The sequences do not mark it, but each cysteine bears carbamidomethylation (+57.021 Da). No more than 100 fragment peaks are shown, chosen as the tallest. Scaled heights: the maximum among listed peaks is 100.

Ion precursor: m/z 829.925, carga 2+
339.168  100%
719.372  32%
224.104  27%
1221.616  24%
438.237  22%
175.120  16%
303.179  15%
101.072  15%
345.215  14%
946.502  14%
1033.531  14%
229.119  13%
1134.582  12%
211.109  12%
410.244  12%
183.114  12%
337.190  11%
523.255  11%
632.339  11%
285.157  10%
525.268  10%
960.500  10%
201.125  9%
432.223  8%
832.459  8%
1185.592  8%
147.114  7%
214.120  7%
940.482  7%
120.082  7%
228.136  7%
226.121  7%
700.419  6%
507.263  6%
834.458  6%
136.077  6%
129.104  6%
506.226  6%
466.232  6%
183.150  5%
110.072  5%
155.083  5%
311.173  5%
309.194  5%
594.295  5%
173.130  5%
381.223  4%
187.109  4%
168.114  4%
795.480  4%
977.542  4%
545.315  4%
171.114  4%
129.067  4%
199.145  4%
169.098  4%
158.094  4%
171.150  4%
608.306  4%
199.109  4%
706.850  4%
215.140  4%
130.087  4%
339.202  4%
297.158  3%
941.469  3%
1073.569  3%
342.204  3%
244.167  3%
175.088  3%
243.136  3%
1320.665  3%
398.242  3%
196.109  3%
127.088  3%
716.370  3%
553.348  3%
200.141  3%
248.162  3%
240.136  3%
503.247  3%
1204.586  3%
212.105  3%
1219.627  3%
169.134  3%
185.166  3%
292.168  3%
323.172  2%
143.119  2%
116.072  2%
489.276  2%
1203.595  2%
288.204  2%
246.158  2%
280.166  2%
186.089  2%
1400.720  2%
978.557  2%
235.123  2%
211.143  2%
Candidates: {"(pyro)-QVQVSTSNISSLEGAR": "confident"}
Elemental formula: C68H115N21O27
Intensity explained: 56%
Protein: Fatty acid synthase (FASN, P49327)
Residues whose order the peaks leave open: Q1-V2, S11-L12
Identified fragments: 175.12 = y_1, 246.16 = y_2, 303.18 = y_3, 432.22 = y_4, 632.34 = y_6, 719.37 = y_7, 832.46 = y_8, 946.50 = y_9, 1033.53 = y_10, 1134.58 = y_11, 1221.62 = y_12, 211.11 = b_2, 339.17 = b_3, 438.24 = b_4, 525.27 = b_5, 940.48 = b_9, 158.09 = y_1-NH3, 1203.60 = y_12-H2O, 1204.59 = y_12-NH3, 507.26 = b_5-H2O, 608.31 = b_6-H2O, 183.11 = a_2, 311.17 = a_3, 410.24 = a_4, 129.07 = int(GA), 169.10 = int(VS-H2O), 173.13 = int(IS-CO), 187.11 = int(VS), 200.14 = int(VQ-CO), 201.13 = int(IS), 215.14 = int(LE-CO), 228.14 = int(VQ), 243.14 = int(LE), 101.07 = imm. Q

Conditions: Sample: Homo sapiens. Sample conditions: method: Q Exactive, LC-MS/MS. The method of fragmentation was HCD.